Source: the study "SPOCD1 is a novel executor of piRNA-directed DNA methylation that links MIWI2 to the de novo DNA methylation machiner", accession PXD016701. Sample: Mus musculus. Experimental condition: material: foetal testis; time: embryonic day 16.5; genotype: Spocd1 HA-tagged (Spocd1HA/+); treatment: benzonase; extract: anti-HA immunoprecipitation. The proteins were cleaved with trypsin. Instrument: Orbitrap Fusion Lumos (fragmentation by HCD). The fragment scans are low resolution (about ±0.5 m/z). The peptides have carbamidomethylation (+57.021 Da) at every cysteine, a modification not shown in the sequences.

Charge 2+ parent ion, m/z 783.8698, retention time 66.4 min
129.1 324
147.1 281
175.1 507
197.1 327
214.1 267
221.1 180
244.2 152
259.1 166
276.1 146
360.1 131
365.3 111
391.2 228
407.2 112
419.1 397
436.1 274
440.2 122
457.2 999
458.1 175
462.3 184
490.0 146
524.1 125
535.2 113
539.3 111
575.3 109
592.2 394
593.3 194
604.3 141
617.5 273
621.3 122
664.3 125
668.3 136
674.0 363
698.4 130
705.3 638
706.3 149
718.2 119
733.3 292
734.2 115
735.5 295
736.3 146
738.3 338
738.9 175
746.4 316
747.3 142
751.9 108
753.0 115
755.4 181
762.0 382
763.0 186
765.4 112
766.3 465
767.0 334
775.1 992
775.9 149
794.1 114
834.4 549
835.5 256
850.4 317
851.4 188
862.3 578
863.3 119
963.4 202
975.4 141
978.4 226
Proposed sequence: GRQDFEELGVCTR
Certainty: 99%
Modified residues: only the fixed ones | Molecular formula: C64H103N21O23S | Error: -0.4 ppm | Backbone bonds with an ion: 11 of 12 | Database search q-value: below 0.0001 | Source protein: Piwi-like protein 4 (Piwil4, Q8CGT6) | Species: Mus musculus | Residues the ladder does not order: Q3-D4
Identified fragments: 175.1 y1 | 197.1 b2-17 | 214.1 b2 | 259.1 y2-17 | 276.1 y2 | 419.1 y3-17 | 436.1 y3 | 440.2 b4-17 | 457.2 b4 | 458.1 b4+i | 535.2 y4 | 592.2 y5 | 593.3 y5+i | 604.3 b5 | 705.3 y6 | 706.3 y6+i | 733.3 b6 | 734.2 b6+i | 755.4 y12(2+) | 775.1 p-18(2+) | 834.4 y7 | 835.5 y7+i | 862.3 b7 | 863.3 b7+i | 963.4 y8 | 975.4 b8